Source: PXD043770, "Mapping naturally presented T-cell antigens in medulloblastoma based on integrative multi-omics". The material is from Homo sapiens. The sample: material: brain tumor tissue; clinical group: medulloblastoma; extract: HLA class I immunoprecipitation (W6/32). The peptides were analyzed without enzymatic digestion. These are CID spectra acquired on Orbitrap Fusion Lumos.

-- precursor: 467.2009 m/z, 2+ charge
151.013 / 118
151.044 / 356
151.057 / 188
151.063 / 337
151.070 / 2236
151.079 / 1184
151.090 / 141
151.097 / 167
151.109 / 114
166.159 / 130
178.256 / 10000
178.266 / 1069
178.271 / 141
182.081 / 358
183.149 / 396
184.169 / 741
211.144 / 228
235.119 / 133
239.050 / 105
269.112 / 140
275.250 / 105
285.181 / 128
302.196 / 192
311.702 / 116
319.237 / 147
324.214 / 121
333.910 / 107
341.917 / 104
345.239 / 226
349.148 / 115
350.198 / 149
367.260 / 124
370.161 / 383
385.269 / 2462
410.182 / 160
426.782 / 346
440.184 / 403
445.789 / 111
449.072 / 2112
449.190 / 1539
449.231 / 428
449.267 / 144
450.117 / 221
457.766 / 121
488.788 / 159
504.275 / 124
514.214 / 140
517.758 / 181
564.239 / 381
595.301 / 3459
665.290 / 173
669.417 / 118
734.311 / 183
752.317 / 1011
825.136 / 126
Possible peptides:
#1 QGYAGSTSY (prob. 0.70)
#2 FNSQSTSY (prob. 0.15)
More than one peptide fits the precursor and some of the fragments.
Observed mass: 932.387 Da
Explained peaks, assuming the first:
* 182.081 = y1 +Y
* 269.112 = y2 +S
* 370.161 = y3 +T
* 514.214 = y5 +GS
* 349.148 = b3 +QGY
* 564.239 = b6 +AGS
* 665.290 = b7 +T
* 752.317 = b8 +S
* 734.311 = b8-H2O